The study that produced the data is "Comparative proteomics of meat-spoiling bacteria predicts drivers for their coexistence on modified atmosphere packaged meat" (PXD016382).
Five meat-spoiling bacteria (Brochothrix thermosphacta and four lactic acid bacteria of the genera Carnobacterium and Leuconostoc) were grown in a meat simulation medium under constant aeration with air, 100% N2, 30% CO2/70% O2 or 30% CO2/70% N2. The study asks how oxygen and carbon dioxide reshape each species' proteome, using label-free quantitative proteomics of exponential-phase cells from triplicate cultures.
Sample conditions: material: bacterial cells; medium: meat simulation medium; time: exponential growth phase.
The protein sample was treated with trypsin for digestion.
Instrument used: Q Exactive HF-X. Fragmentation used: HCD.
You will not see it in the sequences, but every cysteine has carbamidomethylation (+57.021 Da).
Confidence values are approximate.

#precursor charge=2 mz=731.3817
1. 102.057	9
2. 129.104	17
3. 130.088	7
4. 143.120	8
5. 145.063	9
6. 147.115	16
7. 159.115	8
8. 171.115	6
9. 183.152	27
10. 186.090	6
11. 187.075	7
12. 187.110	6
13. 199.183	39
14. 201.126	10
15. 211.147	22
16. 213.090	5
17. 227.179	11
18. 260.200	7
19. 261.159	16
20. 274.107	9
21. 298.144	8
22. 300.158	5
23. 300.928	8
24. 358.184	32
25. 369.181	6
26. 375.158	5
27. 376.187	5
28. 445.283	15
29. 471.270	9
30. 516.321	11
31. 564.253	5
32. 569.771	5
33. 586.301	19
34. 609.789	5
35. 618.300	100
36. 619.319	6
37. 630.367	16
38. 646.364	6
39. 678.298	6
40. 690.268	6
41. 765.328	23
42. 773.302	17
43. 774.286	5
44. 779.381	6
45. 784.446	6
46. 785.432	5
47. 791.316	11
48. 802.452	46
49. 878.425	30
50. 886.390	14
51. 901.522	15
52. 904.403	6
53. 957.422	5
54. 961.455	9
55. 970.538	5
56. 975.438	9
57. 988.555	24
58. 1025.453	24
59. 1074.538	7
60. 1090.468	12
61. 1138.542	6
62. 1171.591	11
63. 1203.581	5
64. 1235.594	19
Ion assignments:
129.104  y1-H2O+
130.088  y1-NH3+
147.115  y1+
199.183  a2+
227.179  b2+
261.159  y2+
358.184  internal PLM(ox)
376.187  y3+
471.270  internal IPLM(ox)
564.253  y5+
569.771  y10++
586.301  y11-CH4SO++
609.789  y11-NH3++
618.300  y11++
678.298  y6+
765.328  y7+
961.455  y9-CH4SO+
1025.453  y9+
1074.538  y10-CH4SO+
1138.542  y10+
1171.591  y11-CH4SO+
1235.594  y11+
Rank 1: LIPLM(ox)ISNGMDNK, probable, 90%
Mods: oxidation on M5; Matched intensity: 47%; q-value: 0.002; Source protein: dTDP-glucose 4,6-dehydratase (rfbB, A0AAW9K6B7); Residues: 190-202; Species: Carnobacterium maltaromaticum
Likely interfering peptide: SGETEDATIADISVATNAGQIK, 3+, precursor 731.04. Ions: b2+ 145.063, y2+ 260.200, b3+ 274.107, b4+ 375.158, y4+ 445.283, y5+ 516.321, y6+ 630.367, b7+ 690.268, b8+ 791.316, y8+ 802.452, y9+ 901.522, b9+ 904.403, b10+ 975.438, y10+ 988.555, b11+ 1090.468